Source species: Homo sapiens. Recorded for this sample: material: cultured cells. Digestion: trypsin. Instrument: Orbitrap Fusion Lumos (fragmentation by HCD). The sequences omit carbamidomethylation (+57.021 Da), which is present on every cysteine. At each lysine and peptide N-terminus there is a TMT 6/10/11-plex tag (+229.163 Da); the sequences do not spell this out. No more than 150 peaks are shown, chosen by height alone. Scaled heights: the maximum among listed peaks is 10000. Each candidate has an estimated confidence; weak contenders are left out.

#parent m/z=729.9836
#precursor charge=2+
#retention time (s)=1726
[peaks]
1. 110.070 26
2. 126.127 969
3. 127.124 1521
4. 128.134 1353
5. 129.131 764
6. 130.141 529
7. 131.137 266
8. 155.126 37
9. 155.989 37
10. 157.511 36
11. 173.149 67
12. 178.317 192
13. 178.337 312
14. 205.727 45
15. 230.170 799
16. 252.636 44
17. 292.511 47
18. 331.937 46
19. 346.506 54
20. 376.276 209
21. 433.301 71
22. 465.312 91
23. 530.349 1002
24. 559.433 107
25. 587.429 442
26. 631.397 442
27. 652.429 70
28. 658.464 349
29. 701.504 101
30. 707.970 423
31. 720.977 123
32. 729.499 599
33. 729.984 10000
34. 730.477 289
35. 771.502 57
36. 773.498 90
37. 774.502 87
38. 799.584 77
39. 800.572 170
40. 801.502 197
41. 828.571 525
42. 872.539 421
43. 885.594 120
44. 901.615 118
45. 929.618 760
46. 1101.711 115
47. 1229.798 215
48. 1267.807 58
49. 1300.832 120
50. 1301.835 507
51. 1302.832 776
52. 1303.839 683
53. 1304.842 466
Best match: KAAVTPGK
How sure: 99%
Alternatives: none
Mods: only the fixed ones | Chemical formula: C58[13C]12H122N13[15N]3O16 | Monoisotopic mass: 1457.9538 Da | Precursor error: -0.8 ppm | Matched intensity: 78% | Protein match: Nucleolin (NCL, P19338) | Position in protein: 80-87 | Organism: Homo sapiens | Observed mass: 1457.953 Da | Residues the ladder does not order: A3-V4
Ion assignments:
126.13  reporter
127.12  reporter
128.13  reporter
129.13  reporter
130.14  reporter
131.14  reporter
230.17  whole tag
376.28  y1
433.30  y2
465.31  b5^2
530.35  y3
559.43  a1
587.43  b1
631.40  y4
658.46  b2
701.50  a3
720.98  p-H2O^2
729.98  p^2
800.57  a4
801.50  y6
828.57  b4
872.54  y7
929.62  b5